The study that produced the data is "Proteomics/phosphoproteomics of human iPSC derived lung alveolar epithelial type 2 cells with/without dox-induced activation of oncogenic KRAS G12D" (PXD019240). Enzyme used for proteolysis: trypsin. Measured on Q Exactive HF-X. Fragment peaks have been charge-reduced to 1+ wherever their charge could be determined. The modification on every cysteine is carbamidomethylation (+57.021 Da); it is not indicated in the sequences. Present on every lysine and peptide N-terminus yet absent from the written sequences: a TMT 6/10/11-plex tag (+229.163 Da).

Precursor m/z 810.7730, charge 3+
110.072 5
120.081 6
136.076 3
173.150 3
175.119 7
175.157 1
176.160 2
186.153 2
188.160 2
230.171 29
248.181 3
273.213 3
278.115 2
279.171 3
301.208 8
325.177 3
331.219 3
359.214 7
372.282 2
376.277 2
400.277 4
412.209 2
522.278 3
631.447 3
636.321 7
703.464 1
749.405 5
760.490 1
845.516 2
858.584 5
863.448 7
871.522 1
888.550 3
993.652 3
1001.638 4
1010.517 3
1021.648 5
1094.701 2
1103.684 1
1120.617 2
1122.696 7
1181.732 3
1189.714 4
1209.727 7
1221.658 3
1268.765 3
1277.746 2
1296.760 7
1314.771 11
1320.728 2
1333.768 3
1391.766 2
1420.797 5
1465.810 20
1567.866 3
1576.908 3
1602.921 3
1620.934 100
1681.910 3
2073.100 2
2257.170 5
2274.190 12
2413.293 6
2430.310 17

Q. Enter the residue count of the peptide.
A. A total of 17 residues.

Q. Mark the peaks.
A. 175.119: y1+; 631.447: y3+; 760.490: y4+; 888.550: y5+; 1001.638: y6+; 1189.714: y8+; 1333.768: y10+; 1420.797: y11+; 1567.866: y12+; 1681.910: y13+; 359.214: b1+; 522.278: b2+; 636.321: b3+; 749.405: b4+; 863.448: b5+; 1010.517: b6+; 871.522: y5-NH3+; 331.219: a1+; 2430.310: precursor+; 120.081: F immonium; 136.076: Y immonium; 230.171: intact tag

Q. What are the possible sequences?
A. EYNLNFSGSSTIQEVKR - 0.99